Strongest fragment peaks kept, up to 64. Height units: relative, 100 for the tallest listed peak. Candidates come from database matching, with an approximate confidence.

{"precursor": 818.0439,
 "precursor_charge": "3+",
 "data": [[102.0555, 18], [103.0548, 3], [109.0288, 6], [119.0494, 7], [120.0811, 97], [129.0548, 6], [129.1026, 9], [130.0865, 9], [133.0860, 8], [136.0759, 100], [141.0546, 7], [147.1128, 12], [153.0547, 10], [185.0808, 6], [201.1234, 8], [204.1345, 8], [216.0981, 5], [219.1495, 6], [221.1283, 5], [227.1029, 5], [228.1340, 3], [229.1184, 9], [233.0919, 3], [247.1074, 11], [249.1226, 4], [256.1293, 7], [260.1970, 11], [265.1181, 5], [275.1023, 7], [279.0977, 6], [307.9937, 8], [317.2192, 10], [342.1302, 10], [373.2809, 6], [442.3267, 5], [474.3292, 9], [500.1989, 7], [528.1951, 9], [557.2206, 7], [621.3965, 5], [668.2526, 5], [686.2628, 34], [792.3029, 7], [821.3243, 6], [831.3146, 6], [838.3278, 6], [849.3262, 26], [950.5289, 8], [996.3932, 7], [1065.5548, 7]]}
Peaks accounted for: 147.1128 = y_1, 260.1970 = y_2, 373.2809 = y_3, 474.3292 = y_4, 621.3965 = y_5, 950.5289 = y_9, 1065.5548 = y_10, 256.1293 = b_2, 500.1989 = b_4, 557.2206 = b_5, 686.2628 = b_6, 849.3262 = b_7, 996.3932 = b_8, 129.1026 = y_1-H2O, 130.0865 = y_1-NH3, 668.2526 = b_6-H2O, 831.3146 = b_7-H2O, 228.1340 = a_2, 201.1234 = internal-VE-CO, 216.0981 = internal-NT, 221.1283 = internal-TF-CO, 227.1029 = internal-PE, 229.1184 = internal-VE, 249.1226 = internal-TF, 279.0977 = internal-YD, 342.1302 = internal-PED, 528.1951 = internal-PEDGE, 102.0555 = immonium E, 120.0811 = immonium F, 136.0759 = immonium Y
Likeliest peptide: (+57.02)-TPEDGEYFVEYDGGNTFTILK (prob. 60%) or other (prob. 40%)
Precursor neutral mass: 2451.110 Da

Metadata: The sample was obtained from Rattus norvegicus. Recorded for this sample: method: nanoLC-MS/MS, data-dependent acquisition, label-free. The digesting enzyme was trypsin.